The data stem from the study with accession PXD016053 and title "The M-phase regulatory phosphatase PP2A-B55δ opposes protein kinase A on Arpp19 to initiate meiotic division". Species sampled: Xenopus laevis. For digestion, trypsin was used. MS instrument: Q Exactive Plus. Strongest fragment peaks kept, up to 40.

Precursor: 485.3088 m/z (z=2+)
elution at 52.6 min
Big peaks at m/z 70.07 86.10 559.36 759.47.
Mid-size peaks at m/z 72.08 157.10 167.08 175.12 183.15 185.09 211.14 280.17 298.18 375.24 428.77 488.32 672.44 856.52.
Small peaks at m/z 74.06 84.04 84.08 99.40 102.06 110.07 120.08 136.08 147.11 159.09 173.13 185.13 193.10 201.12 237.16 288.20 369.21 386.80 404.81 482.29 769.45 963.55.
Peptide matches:
1. IPSIAILSR (99%)
Formula: C44H80N12O12 | Calculated monoisotopic mass: 968.6019 Da | Share of listed intensity explained: 86% | Bonds covered: 7 of 8 | Order not shown by the fragments: L7-S8
Peaks accounted for: 70.07: immonium P | 86.10: immonium L/I | 157.10: int PS-CO | 167.08: int PS-H2O | 173.13: int SI-CO | 175.12: y1 | 183.15: a2 | 185.09: int PS | 185.13: int IA | 201.12: int SI | 211.14: b2 | 280.17: b3-H2O | 298.18: b3 | 369.21: int PSIA | 375.24: y3 | 428.77: y8²⁺ | 482.29: b5 | 488.32: y4 | 559.36: y5 | 672.44: y6 | 759.47: y7 | 856.52: y8